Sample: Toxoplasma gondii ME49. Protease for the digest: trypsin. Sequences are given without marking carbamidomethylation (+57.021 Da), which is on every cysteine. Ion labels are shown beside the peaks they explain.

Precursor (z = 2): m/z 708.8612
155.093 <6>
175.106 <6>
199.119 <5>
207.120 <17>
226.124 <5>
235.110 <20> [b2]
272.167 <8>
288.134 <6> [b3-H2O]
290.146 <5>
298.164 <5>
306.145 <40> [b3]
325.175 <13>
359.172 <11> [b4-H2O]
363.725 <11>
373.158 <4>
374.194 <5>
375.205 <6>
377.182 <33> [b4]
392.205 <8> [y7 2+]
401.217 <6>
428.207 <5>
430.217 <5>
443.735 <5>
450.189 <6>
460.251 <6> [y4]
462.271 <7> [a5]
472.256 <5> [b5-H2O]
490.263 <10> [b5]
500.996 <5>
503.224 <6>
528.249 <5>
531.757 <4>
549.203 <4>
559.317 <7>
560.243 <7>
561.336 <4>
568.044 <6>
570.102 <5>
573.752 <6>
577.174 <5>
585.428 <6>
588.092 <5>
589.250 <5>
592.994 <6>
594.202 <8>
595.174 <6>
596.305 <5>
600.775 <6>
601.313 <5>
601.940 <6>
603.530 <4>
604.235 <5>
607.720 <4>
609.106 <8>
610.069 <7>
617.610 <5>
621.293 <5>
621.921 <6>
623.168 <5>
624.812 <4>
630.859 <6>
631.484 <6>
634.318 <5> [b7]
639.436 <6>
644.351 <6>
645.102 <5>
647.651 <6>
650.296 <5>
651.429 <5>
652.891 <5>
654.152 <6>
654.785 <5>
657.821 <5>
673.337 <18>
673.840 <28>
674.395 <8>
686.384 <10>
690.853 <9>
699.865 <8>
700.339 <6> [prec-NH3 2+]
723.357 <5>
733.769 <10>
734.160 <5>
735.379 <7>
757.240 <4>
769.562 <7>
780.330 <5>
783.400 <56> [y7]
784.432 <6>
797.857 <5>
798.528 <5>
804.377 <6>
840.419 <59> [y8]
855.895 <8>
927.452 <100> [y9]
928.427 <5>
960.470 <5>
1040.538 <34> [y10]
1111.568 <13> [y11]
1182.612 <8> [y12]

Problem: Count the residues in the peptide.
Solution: It contains 14 residues.

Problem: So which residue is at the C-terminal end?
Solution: Arginine [R].

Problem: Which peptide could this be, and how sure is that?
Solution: SFAALSGPPETSPR
Confidence in the match: high, 99%

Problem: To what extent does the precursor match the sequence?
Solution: With a calculated m/z of 708.8595, the error comes to +2.4 ppm.